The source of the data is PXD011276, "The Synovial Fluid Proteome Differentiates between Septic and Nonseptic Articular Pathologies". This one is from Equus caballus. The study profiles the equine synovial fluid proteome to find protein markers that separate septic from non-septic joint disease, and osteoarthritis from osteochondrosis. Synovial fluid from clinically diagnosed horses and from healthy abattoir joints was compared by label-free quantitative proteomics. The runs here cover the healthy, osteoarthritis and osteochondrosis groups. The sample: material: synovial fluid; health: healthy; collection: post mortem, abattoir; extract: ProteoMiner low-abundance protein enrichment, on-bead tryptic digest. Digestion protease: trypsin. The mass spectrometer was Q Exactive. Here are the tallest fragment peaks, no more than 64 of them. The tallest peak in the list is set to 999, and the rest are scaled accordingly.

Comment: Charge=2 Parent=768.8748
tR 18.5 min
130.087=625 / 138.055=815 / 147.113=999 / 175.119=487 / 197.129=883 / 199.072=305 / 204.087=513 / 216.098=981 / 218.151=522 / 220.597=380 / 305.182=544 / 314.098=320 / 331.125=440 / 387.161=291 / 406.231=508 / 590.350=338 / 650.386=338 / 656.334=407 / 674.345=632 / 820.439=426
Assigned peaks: y1 +K 147.113; y2 +A 218.151; y3 +S 305.182; y4 +T 406.231; y6 +AL 590.350; y8 +TE 820.439; b2 +SQ 216.098; b3 +D 331.125; y1-NH3 130.087; b2-NH3 199.072; b3-NH3 314.098
Likeliest peptide: SQDEEKTEALTSAK
Confidence: 99%
Competing matches: -
PTMs: none; Calculated mass: 1535.7315 Da; Error: +2.3 ppm; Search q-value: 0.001; Specificity: one end was not made by the enzyme